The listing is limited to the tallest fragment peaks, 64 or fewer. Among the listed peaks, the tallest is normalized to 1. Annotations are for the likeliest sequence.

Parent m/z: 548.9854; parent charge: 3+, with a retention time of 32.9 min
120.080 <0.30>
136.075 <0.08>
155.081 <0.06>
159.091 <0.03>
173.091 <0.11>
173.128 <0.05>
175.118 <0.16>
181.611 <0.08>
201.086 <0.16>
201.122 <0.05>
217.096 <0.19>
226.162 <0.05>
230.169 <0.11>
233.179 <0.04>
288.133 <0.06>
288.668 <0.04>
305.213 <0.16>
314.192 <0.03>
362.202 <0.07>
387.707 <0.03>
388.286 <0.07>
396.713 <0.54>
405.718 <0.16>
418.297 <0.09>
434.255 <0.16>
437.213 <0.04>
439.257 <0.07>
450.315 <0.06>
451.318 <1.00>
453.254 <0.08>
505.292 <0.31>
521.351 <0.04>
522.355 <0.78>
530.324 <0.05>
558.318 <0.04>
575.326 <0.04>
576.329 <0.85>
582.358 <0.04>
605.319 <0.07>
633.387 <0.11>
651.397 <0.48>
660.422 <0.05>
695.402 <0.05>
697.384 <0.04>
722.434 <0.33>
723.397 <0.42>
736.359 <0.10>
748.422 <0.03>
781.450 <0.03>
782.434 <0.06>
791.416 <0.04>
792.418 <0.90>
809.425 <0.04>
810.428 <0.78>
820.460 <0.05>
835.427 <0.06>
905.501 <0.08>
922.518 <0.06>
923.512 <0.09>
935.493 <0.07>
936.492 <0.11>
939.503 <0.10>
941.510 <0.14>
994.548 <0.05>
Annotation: 451.32 is y(1) +K[+304.2071], 226.16 is y(1)++, 522.36 is y(2) +A, 651.40 is y(3) +E, 722.43 is y(4) +A, 434.26 is b(1) +[+304.2071]-E, 505.29 is b(2) +A, 576.33 is b(3) +A, 723.40 is b(4) +F, 810.43 is b(5) +S, 923.51 is b(6) +L, 994.55 is b(7) +A, 633.39 is y(3)-H2O, 558.32 is b(3)-H2O, 792.42 is b(5)-H2O, 905.50 is b(6)-H2O, 695.40 is a(4), 782.43 is a(5), 173.09 is internal AE-CO, 173.13 is internal SL-CO, 201.09 is internal AE, 201.12 is internal SL, 120.08 is immonium F, 305.21 is tag ion
Peptide candidates:
- [+304.2071]-EAAFSLAEAK[+304.2071] (near certain)
Mods: a TMTpro tag on the N-terminus and a TMTpro tag on K10 | Chemical formula: C62[13C]14H123N13[15N]4O22 | Monoisotopic mass: 1643.9380 Da | Precursor mass error: -2.2 ppm | Bond coverage: 9 of 9 | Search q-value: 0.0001 | Protein: V-type proton ATPase subunit D (ATP6V1D, Q9Y5K8) | Residues: 64-73
Probable second peptide in the scan: [+304.2071]-DAGGMVIDMK[+304.2071]/3 at m/z 548.97, with 582.36 is y(2), 605.32 is b(4), 697.38 is y(3), 736.36 is b(5), 835.43 is b(6)

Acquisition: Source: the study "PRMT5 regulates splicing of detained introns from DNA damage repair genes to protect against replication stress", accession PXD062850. Material from Homo sapiens was analysed. Sample conditions: material: Merkel cell carcinoma cells. Protease: trypsin. The peptide ions were fragmented by HCD; the mass spectrometer was Orbitrap Eclipse.